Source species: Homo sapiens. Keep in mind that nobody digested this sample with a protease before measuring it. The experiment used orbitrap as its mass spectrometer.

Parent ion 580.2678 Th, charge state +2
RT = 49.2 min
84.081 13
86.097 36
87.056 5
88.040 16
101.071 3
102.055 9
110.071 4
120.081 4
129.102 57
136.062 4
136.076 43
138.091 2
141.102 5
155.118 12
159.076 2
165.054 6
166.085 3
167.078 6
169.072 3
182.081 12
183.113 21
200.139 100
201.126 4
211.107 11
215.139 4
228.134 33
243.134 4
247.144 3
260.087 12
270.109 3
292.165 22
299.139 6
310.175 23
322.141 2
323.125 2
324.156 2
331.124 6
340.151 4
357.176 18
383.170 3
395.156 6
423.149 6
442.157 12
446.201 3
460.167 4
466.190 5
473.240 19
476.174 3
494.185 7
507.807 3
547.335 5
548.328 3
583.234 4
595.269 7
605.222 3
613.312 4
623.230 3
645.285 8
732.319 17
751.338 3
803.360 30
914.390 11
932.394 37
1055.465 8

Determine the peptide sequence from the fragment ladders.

For the precursor at m/z 580.2678 in charge state 2+, the neutral mass is 1158.521 Da.

y series, C-terminal residue first, counted from water plus a proton (19.018):
y1 182.081: +163.063 = Y
y2 310.175: +128.094 = K
y3 473.240: +163.065 = Y
y5 645.285: +172.045 = a gap (could be D + G, in either order)
y6 732.319: +87.034 = S
y7 803.360: +71.041 = A
y8 932.394: +129.034 = E
Going from the last y ion to the whole peptide (MH+): 227.13 = a gap (could be A + R, or L/I + N, or Q + V, in either order)

The b ladder begins at 1.007 (a proton) and is read from the N-terminus:
b2 228.134: +227.127 = a gap (could be A + R, or L/I + N, or Q + V, in either order)
b3 357.176: +129.042 = E

These steps get as far as <227.127>EAS<172.045>YKY, leaving the gaps open.

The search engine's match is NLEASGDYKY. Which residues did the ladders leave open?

227.127: NL, 227.127 by calculation
172.045: GD, 172.048 by calculation
Total: 1158.519 Da calculated, 1158.521 Da from the precursor.

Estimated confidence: confident
Ion assignments: 182.081 y1, 310.175 y2, 473.240 y3, 645.285 y5, 732.319 y6, 803.360 y7, 932.394 y8, 228.134 b2, 357.176 b3, 292.165 y2-18, 914.390 y8-18, 211.107 b2-17, 340.151 b3-17, 87.056 a1, 200.139 a2, 159.076 internal AS, 215.139 internal LE-28, 243.134 internal LE, 260.087 internal SGD, 331.124 internal ASGD, 423.149 internal SGDY, 84.081 imm. K-17, 86.097 imm. L/I, 88.040 imm. D, 102.055 imm. E, 136.076 imm. Y